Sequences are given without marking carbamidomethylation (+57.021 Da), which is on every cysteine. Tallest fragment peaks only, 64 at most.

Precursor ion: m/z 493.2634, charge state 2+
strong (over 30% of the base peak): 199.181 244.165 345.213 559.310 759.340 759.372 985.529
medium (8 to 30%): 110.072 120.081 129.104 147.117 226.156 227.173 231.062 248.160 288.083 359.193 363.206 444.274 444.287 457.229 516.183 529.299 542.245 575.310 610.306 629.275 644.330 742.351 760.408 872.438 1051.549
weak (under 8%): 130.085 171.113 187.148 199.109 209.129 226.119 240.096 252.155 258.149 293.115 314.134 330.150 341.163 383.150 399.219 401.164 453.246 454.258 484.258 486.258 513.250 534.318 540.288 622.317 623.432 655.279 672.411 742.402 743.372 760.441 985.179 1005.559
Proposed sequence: LLDDGLDPK
Assignment confidence: 0.99
Explained intensity: 52%
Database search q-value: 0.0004
Neutral mass: 984.512 Da
Order taken from the database: G5-L6
Fragment annotation:
147.117,y1
244.165,y2
359.193,y3
529.299,y5
644.330,y6
759.340,y7
872.438,y8
227.173,b2
457.229,b4
742.351,b7
129.104,y1-18
130.085,y1-17
226.156,y2-18
454.258,y4-18
199.181,a2
484.258,precursor-18^2+
985.529,precursor
171.113,internal GL
231.062,internal DD
288.083,internal DDG
401.164,internal LDDG

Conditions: Sample conditions: organism: Mycobacterium bovis BCG; medium: Sauton medium; extract: SDS-PAGE gel band, in-gel trypsin digest. The proteins had been digested by trypsin. The mass spectrometer used for acquisition was TripleTOF 5600.